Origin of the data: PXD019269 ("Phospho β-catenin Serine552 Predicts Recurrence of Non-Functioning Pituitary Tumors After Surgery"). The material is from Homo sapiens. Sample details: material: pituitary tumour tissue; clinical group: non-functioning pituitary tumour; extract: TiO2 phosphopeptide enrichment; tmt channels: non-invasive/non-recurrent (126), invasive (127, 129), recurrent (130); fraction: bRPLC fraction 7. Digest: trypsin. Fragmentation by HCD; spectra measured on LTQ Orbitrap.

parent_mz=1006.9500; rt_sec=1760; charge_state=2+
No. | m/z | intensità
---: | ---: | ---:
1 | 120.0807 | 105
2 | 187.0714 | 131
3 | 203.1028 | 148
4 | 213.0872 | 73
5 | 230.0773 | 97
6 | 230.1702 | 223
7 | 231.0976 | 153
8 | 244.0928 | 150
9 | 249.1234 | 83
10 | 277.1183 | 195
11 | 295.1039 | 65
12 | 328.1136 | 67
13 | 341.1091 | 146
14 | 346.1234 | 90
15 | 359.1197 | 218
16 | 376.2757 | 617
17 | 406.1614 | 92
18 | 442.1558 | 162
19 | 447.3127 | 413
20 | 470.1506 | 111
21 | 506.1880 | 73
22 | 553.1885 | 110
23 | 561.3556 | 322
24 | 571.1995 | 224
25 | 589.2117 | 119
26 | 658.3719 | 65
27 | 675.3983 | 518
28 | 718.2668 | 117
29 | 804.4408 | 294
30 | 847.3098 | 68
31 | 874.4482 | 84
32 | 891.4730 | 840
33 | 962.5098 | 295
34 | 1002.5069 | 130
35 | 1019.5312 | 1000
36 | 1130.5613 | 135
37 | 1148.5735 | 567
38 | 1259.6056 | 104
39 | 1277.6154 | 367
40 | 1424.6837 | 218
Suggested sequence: TEDGGEFEEGASENNAK(tmt), probability 99%
Mods: a TMT 6/10/11-plex tag on K17; Formula: C79[13C]4H126N21[15N]O36; Precursor error: +2.2 ppm; Cleavages seen: 13 of 16; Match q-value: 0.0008; Protein: 17S U2 SnRNP complex component HTATSF1 (HTATSF1, O43719); Residues: 434-450; Organism: Homo sapiens; Residues the ladder does not order: T1-E2, G4-E6
Fragment annotation: 120.0807 (immonium F); 187.0714 (int GE); 203.1028 (a2+); 213.0872 (b2-H2O+); 230.0773 (int DGG); 230.1702 (cleaved tag); 231.0976 (b2+); 244.0928 (int EN); 249.1234 (int EF-CO); 277.1183 (int EF); 328.1136 (b3-H2O+); 346.1234 (b3+); 359.1197 (int EDGG); 376.2757 (y1+); 406.1614 (int EFE); 442.1558 (b5-H2O+); 447.3127 (y2+); 561.3556 (y3+); 571.1995 (b6-H2O+); 589.2117 (b6+); 658.3719 (y4-NH3+); 675.3983 (y4+); 718.2668 (b7-H2O+); 804.4408 (y5+); 847.3098 (b8-H2O+); 874.4482 (y6-NH3+); 891.4730 (y6+); 962.5098 (y7+); 1002.5069 (y8-NH3+); 1019.5312 (y8+); 1130.5613 (y9-H2O+); 1148.5735 (y9+); 1259.6056 (y10-H2O+); 1277.6154 (y10+); 1424.6837 (y11+)